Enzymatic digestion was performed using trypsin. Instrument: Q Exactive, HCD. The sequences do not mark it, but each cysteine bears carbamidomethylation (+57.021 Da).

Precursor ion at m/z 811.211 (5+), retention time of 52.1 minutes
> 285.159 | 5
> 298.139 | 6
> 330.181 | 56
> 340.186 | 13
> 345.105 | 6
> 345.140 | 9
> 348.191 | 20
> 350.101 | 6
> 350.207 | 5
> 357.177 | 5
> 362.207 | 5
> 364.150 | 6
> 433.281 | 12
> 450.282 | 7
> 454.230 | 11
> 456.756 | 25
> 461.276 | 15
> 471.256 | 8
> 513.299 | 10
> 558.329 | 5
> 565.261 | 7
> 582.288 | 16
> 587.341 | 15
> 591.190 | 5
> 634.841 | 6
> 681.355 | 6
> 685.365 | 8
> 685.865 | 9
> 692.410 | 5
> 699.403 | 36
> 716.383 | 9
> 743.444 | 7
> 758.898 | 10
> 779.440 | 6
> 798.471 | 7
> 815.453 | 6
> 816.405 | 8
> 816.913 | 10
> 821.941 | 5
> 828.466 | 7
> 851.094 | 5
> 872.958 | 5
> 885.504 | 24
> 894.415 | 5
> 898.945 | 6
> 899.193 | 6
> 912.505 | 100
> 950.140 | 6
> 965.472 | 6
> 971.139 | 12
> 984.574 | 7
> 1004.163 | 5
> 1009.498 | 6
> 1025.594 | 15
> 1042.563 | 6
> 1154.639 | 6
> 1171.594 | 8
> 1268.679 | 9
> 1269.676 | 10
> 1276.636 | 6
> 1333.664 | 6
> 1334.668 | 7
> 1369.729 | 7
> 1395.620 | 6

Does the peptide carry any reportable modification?
Yes, record oxidation on M13.

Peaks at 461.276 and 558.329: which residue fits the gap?
The separation is 97.053, consistent with proline (P) at residue mass 97.053.

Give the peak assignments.
y3: 450.282
y4: 587.341
y5: 716.383
y6: 815.453
y7: 912.505
y7²⁺: 456.756
y8: 1025.594
y8²⁺: 513.299
y9: 1154.639
y10: 1268.679
y10²⁺: 634.841
y11: 1369.729
y11²⁺: 685.365
y12²⁺: 758.898
y13²⁺: 816.405
y14²⁺: 872.958
y17²⁺: 1009.498
y24³⁺: 971.139
y25³⁺: 1004.163
b3: 348.191
b4: 461.276
b5: 558.329
b9: 1042.563
b3-H2O: 330.181
a4: 433.281
int. PIE: 340.186
int. TNE: 345.140
int. IEN: 357.177
int. TFL: 362.207
int. DFT: 364.150
int. PIEN: 454.230
int. PIENQ: 582.288
int. PIENQV: 681.355
y11²⁺ M+1: 685.865
y13²⁺ M+1: 816.913
y10 M+1: 1269.676

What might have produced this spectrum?
VTFLPIENQVSEM[Oxidation]NRFLSGELDFTNELPVEHFKR (99%)

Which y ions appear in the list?
y3, y4, y5, y6, y7, y8, y9, y10, y11, y12, y13, y14, y17, y24 and y25.

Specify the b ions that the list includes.
b3, b4, b5 and b9.